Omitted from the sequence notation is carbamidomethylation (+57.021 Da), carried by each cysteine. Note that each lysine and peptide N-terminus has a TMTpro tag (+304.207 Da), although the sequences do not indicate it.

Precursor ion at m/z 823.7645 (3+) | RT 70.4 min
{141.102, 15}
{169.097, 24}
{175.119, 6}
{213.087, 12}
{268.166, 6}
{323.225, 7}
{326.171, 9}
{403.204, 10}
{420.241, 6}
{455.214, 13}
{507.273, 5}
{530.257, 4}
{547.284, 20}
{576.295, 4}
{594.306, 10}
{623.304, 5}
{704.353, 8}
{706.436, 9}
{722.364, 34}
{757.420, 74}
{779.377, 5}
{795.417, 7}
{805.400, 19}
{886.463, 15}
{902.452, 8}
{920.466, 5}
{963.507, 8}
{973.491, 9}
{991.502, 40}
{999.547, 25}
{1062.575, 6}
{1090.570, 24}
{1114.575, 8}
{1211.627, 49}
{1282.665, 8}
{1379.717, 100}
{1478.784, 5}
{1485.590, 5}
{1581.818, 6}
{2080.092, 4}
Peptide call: DSSQTPAVPAPDLEPIPSTSR, probability 99%
Monoisotopic mass: 2468.2719 Da
Error: -0.1 ppm
Intensity explained: 92%
Bonds covered: 15 of 20
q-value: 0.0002
Source protein: Multiple PDZ domain protein (Mpdz, O55164)
Species: Rattus norvegicus
Neutral mass: 2468.272 Da
Residues the ladder does not order: T5-P6, P15-I16, P17-S20
Explained peaks: int. PA-CO at 141.102, int. PA at 169.097, y1 at 175.119, int. PD at 213.087, int. PAV at 268.166, int. PDL at 326.171, b1 at 420.241, int. PDLE at 455.214, b2 at 507.273, y5-NH3 at 530.257, y5 at 547.284, b3-H2O at 576.295, b3 at 594.306, int. PAPDLE at 623.304, b4-H2O at 704.353, b4 at 722.364, y7 at 757.420, b5-H2O at 805.400, y8 at 886.463, b6-H2O at 902.452, b6 at 920.466, a7 at 963.507, b7-H2O at 973.491, b7 at 991.502, y9 at 999.547, a8 at 1062.575, b8 at 1090.570, y10 at 1114.575, y11 at 1211.627, y12 at 1282.665, y13 at 1379.717, y14 at 1478.784

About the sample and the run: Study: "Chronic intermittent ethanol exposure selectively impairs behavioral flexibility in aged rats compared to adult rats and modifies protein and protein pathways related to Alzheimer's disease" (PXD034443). Sampled organism(s): Rattus norvegicus. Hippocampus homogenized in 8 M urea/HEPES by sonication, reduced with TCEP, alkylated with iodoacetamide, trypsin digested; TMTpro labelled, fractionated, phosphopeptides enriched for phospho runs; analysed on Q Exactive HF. Recorded for this sample: material: hippocampus; time: aged (70 weeks old at start); tmt mix: ethanol gavage and water gavage rats; fraction: 14. Proteins were proteolysed with trypsin. Instrument | Q Exactive HF.